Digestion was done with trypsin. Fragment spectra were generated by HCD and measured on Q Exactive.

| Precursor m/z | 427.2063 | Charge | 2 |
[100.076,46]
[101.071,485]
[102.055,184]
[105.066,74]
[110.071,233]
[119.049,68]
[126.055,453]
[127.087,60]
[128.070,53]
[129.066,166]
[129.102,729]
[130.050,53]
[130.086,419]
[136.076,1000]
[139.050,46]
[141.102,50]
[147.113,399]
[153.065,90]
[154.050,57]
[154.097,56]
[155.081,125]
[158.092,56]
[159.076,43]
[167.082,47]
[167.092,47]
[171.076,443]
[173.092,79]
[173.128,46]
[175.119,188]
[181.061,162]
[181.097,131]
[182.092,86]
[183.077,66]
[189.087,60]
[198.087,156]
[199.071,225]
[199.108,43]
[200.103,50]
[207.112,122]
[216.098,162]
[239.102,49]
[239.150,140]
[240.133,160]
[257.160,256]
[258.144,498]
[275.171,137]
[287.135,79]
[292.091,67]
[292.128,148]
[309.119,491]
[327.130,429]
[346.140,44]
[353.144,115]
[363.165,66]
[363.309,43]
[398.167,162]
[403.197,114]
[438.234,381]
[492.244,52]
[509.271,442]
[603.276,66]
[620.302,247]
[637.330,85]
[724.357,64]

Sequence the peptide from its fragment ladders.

With a charge of 2+, the precursor at m/z 427.2063 amounts to 852.398 Da as a neutral molecule.

The y series goes from the C-terminus, and its starting value is water plus a proton (19.018):
y1 147.113: +128.095 = K
y2 275.171: +128.058 = Q
y3 438.234: +163.063 = Y
y4 509.271: +71.037 = A
y5 637.330: +128.059 = Q
y6 724.357: +87.027 = S
Going from the last y ion to the whole peptide (MH+): 129.05 = E

We match the spectrum to ESQAYQK, calculated mass 852.398 Da.

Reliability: almost certain
Assigned peaks: 101.071 Imm-Q; 102.055 a1; 129.102 y1-H2O; 130.086 y1-NH3; 136.076 Imm-Y; 147.113 y1; 189.087 a2; 198.087 internal-SQ-H2O; 199.071 b2-H2O; 200.103 internal-QA; 216.098 internal-SQ; 257.160 y2-H2O; 258.144 y2-NH3; 275.171 y2; 287.135 internal-SQA; 292.128 internal-YQ; 327.130 b3-H2O; 363.165 internal-QAY; 398.167 b4-H2O; 438.234 y3; 492.244 y4-NH3; 509.271 y4; 620.302 y5-NH3; 637.330 y5; 724.357 y6